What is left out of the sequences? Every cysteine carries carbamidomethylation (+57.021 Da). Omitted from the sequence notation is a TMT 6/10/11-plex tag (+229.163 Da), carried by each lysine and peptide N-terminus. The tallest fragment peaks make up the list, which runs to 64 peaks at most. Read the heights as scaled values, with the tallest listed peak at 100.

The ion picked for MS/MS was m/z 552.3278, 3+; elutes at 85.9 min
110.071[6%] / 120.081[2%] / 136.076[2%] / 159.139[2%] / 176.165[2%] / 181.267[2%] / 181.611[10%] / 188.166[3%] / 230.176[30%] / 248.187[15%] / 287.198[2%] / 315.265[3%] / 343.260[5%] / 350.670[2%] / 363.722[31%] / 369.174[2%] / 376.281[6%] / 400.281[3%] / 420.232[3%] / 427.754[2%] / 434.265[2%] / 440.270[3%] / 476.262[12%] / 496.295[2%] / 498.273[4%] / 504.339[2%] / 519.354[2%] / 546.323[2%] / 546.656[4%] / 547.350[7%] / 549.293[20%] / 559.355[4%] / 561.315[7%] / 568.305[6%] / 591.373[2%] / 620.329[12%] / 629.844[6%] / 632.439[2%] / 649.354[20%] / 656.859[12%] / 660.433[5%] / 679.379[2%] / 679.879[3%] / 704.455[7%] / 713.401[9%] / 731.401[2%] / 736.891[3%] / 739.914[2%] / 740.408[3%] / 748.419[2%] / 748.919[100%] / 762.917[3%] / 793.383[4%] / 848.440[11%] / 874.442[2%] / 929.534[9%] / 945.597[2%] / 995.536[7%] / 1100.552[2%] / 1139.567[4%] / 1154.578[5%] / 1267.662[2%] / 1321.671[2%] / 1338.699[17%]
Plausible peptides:
- LGFLPGDLSQK with a sodium ion in place of a proton (+21.982 Da); the site is not settled (90%)
Protein: PhoH-like protein (ybeZ, P0A9K5)
Organism: Escherichia coli
Observed mass: 1653.962 Da
Peak annotations: y(1) (376.281), y(2) (504.339), y(3) (591.373), y(4) (704.455), y(7) (995.536), y(7) 2+ (498.273), y(10) 2+ (656.859), b(1) (343.260), b(2) (400.281), b(3) (547.350), b(4) (660.433), a(1) (315.265), a(3) (519.354), a(4) (632.439), parent-H2O 3+ (546.323), parent-NH3 3+ (546.656), immonium F (120.081)

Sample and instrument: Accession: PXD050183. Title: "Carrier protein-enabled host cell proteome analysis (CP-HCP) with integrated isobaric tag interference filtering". The sample derives from Escherichia coli. Sample details: strain: DH5-alpha; material: cell lysate digest; medium: LB broth. The peptides come from proteins digested with trypsin. Tandem mass spectra were obtained on Orbitrap Fusion by means of HCD fragmentation.